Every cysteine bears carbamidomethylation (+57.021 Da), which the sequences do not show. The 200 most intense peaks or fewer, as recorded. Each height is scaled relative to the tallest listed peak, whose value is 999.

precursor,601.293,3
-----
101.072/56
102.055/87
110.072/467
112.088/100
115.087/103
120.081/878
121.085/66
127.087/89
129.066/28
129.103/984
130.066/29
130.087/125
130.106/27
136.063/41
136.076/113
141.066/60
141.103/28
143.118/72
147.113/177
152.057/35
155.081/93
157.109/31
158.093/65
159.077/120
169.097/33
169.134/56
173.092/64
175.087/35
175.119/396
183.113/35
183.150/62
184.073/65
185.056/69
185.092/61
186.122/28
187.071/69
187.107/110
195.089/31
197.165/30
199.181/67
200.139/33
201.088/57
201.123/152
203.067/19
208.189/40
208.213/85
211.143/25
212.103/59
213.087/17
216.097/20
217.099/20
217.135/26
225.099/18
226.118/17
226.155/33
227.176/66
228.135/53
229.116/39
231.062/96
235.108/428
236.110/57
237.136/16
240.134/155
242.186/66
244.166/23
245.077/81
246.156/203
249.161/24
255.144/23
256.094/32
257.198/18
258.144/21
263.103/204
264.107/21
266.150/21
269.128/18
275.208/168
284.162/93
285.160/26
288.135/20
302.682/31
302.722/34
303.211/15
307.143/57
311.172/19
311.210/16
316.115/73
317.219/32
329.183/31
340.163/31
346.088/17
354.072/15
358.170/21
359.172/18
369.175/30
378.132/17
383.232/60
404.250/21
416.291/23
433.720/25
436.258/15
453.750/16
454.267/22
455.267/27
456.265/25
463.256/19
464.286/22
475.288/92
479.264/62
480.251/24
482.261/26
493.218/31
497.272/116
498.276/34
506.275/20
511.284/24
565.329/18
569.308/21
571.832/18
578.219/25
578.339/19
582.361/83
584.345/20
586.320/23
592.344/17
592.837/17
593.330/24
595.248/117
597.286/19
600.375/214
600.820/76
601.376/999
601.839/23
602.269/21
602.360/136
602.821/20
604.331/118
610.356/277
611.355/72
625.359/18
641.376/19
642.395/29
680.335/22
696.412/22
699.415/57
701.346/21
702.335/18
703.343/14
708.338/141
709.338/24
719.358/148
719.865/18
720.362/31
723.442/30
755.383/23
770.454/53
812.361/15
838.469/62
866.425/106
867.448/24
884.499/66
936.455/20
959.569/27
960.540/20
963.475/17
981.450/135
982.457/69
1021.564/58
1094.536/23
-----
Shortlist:
  KIS[Phospho]ADLIDFDEAEKK	almost certain
Modified residues: phosphorylation on S3; Monoisotopic mass: 1800.8547 Da; Intensity explained: 36%; Cleavages seen: 11 of 14; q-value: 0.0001; Taxon: Neurospora crassa; Neutral mass: 1800.857 Da; Stretches of unproven order: K1-I2, S3-D5
Peak labels: imm(E) (102.055) | imm(F) (120.081) | imm(F) isotope (121.085) | y1-H2O+ (129.103) | y1-NH3+ (130.087) | y1-H2O+ isotope (130.106) | y1+ (147.113) | b2+ (242.186) | y2-H2O+ (257.198) | y2+ (275.208) | internal AEK-H2O (311.172) | b3-H3PO4+ (311.210) | internal DEA (316.115) | internal AEK (329.183) | internal S[Phospho]AD (354.072) | internal DFD (378.132) | y3+ (404.250) | y7++ (433.720) | y4+ (475.288) | b5-H3PO4+ (497.272) | b5-H3PO4+ isotope (498.276) | b5-NH3+ (578.219) | y5-H2O+ (586.320) | b5+ (595.248) | y5+ (604.331) | b6-H3PO4+ (610.356) | b6-H3PO4+ isotope (611.355) | a6+ (680.335) | y6-H2O+ (701.346) | y6-NH3+ (702.335) | y6-NH3+ isotope (703.343) | b6+ (708.338) | b6+ isotope (709.338) | y6+ (719.358) | y6+ isotope (720.362) | b7-H3PO4+ (723.442) | b8-H3PO4+ (838.469) | y7+ (866.425) | b8+ (936.455) | y8+ (981.450) | y8+ isotope (982.457) | y9+ (1094.536)

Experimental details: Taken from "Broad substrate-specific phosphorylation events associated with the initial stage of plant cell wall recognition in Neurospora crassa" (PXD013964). In terms of species, the sample is from Neurospora crassa. Recorded for this sample: strain: FGSC 2489; genotype: wild type; medium: Vogel's salts, pre-grown on 2% sucrose; treatment: D-xylose; dose: 2 mM; time: 2 minute; extract: IMAC phosphopeptide enrichment. Proteolysis was carried out with trypsin. Recorded on Q Exactive.